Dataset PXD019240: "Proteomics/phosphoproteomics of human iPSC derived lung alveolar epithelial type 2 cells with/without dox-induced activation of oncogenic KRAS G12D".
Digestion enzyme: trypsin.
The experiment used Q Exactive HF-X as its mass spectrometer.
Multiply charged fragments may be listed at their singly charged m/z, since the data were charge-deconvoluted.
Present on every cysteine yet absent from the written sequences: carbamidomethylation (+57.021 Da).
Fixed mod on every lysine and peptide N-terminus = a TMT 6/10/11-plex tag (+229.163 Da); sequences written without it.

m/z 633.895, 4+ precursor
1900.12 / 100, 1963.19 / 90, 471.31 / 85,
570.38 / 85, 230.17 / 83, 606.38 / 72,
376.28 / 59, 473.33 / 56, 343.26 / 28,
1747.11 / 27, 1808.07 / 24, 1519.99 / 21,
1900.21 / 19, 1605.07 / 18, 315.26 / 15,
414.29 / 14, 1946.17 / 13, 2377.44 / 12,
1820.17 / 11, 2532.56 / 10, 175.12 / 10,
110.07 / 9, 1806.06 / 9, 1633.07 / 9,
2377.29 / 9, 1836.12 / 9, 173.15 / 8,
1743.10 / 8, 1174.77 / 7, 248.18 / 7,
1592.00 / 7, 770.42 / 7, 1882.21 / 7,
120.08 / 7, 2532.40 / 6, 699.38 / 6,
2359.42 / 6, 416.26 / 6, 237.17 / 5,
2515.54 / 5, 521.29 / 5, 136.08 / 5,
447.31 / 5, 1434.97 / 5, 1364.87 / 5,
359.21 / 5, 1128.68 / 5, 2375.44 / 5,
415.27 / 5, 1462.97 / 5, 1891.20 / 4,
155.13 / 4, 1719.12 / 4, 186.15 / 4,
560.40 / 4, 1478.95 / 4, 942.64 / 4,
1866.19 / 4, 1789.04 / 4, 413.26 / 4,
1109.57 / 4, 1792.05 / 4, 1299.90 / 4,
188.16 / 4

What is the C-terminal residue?
K = lysine.

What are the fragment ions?
b11 1963.19; y3 570.38; tag ion 230.17; y1 376.28; y2 473.33; b1 343.26; b9 1747.11; b7 1519.99; a8 1605.07; a1 315.26; b11-NH3 1946.17; prec 2532.56; b8 1633.07; y2++ 237.17; imm. Y 136.08; a6 1434.97; b6 1462.97; a9 1719.12; b4 942.64; b5 1299.90

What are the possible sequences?
LLKEKYGINTDPPK
Match probability: 0.99

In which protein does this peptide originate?
Splicing factor 3B subunit 6 (SF3B6, Q9Y3B4), residues 112 to 125.

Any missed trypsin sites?
n = 2; after K3 and K5.

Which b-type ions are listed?
b1, b4, b5, b6, b7, b8, b9 and b11.